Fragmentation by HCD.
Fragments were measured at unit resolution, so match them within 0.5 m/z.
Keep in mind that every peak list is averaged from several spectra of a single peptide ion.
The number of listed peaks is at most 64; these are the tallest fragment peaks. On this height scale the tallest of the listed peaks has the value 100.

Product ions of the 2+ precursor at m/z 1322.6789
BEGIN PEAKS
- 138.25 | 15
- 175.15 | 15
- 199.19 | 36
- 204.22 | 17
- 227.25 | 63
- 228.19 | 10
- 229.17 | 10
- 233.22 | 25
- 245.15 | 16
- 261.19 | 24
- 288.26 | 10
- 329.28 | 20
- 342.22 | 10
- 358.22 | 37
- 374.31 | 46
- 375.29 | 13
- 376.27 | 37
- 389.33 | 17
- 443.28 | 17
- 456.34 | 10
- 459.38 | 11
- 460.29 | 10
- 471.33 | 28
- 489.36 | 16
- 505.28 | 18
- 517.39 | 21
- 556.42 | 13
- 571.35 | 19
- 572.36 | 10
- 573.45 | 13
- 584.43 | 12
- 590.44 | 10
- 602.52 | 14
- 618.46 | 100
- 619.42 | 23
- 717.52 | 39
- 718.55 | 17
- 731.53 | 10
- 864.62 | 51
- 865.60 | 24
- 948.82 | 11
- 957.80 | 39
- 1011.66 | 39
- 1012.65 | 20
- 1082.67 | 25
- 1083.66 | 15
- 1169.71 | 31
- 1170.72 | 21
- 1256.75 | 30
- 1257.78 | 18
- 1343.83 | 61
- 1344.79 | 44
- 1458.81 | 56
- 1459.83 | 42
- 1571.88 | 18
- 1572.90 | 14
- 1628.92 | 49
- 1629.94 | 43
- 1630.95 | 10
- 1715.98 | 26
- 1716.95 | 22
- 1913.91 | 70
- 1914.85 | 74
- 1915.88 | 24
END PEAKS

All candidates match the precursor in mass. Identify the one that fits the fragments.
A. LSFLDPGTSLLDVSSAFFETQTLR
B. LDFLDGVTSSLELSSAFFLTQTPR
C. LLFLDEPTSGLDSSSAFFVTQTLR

Candidate C, LLFLDEPTSGLDSSSAFFVTQTLR. Matched fragment ions of the b and y series: 7 for A, 6 for B and 22 for C.

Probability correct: 0.99
Peak identities: y1 +R (175.15), y2 +L (288.26), y3 +T (389.33), y4 +Q (517.39), y5 +T (618.46), y6 +V (717.52), y7 +F (864.62), y8 +F (1011.66), y9 +A (1082.67), y10 +S (1169.71), y11 +S (1256.75), y12 +S (1343.83), y13 +D (1458.81), y14 +L (1571.88), y15 +G (1628.92), y16 +S (1715.98), y18 +PT (1913.91), y18++ (957.80), b2 +LL (227.25), b3 +F (374.31), b5 +LD (602.52), b6 +E (731.53), b5-H2O (584.43), a2 (199.19), a4 (459.38), b3 isotope (375.29), y5 isotope (619.42), y6 isotope (718.55), y7 isotope (865.60), y8 isotope (1012.65), y9 isotope (1083.66), y10 isotope (1170.72), y11 isotope (1257.78), y12 isotope (1344.79), y13 isotope (1459.83), y14 isotope (1572.90), y15 isotope (1629.94), y16 isotope (1716.95), y18 isotope (1914.85)